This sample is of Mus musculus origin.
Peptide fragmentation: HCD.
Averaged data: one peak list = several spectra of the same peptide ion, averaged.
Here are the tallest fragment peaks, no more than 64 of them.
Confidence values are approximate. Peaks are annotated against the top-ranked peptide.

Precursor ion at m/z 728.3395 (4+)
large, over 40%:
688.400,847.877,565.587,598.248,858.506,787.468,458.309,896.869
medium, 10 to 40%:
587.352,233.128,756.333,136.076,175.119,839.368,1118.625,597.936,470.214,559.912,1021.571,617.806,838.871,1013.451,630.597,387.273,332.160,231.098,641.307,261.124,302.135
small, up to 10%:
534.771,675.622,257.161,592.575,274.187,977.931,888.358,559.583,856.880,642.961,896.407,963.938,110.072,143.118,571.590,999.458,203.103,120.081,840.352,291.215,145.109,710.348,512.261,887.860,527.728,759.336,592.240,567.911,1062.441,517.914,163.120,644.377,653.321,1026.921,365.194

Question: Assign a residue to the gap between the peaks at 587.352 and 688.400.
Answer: A residue mass of 101.048, that of threonine (T), matches the observed gap of 101.048.

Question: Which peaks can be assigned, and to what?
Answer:
F immonium 120.081
Y immonium 136.076
tag ion 145.109
y1 175.119
int TE-CO 203.103
int TE 231.098
int PY-CO 233.128
y2-NH3 257.161
int PY 261.124
y2 274.187
int TEA 302.135
int PYA 332.160
b2 365.194
y3 387.273
y4 458.309
b3 512.261
b7++ 534.771
y5 587.352
b13+++ 598.248
b9-H3PO4++ 617.806
b14+++ 630.597
b4 641.307
b10-H3PO4++ 653.321
y6 688.400
b11-H3PO4++ 710.348
b5 756.333
b11++ 759.336
y7 787.468
b13-H3PO4++ 847.877
y8 858.506
b13-H2O++ 887.860
b13-NH3++ 888.358
b14-H3PO4++ 896.407
b13++ 896.869
b15-H3PO4++ 977.931
b16-H3PO4++ 1013.451
y9 1021.571
b15++ 1026.921
b16++ 1062.441
y10 1118.625

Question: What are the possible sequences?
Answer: [+144.1021]-GYFEDRRPS[+79.9663]ANC[+57.0215]DPYAVTEAIVR (secure, 99%)

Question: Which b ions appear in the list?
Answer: b2, b3, b4, b5, b7, b11, b13, b14, b15 and b16.

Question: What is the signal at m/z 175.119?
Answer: m/z 175.119, ion y1, the last residue (R), charge 1+.